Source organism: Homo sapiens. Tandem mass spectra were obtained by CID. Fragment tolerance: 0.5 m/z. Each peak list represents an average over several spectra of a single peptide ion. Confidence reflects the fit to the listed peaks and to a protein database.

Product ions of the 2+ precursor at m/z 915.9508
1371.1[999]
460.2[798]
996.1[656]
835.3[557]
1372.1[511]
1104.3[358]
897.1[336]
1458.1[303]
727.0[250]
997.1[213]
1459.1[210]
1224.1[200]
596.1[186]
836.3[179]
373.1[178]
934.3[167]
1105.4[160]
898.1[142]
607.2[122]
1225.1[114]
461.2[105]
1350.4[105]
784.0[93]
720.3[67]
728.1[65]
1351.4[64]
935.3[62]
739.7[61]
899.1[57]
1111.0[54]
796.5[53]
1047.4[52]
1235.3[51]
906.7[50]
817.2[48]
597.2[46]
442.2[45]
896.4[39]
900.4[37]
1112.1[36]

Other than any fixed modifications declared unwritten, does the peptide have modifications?
Yes, the peptide carries cyclisation to pyroglutamate on E1.

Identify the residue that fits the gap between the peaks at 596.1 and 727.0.
The difference is 130.9, which corresponds to methionine (M), residue mass 131.0.

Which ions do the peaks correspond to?
373.1: y3 +PEK; 460.2: y4 +S; 607.2: y5 +F; 720.3: y6 +L; 835.3: y7 +D; 934.3: y8 +V; 1047.4: y9 +L; 1104.3: y10 +G; 1235.3: y11 +M; 1350.4: y12 +D; 739.7: y13^2 +Q; 796.5: y14^2 +L; 596.1: b5; 727.0: b6 +M; 784.0: b7 +G; 897.1: b8 +L; 996.1: b9 +V; 442.2: y4-H2O; 817.2: y7-H2O; 906.7: precursor-H2O^2; 461.2: y4+i; 597.2: b5+i; 728.1: b6+i; 836.3: y7+i; 898.1: b8+i; 935.3: y8+i; 997.1: b9+i; 1105.4: y10+i; 1351.4: y12+i

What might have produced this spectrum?
E(pyro)QLQDMGLVDLFSPEK
Match confidence: 99%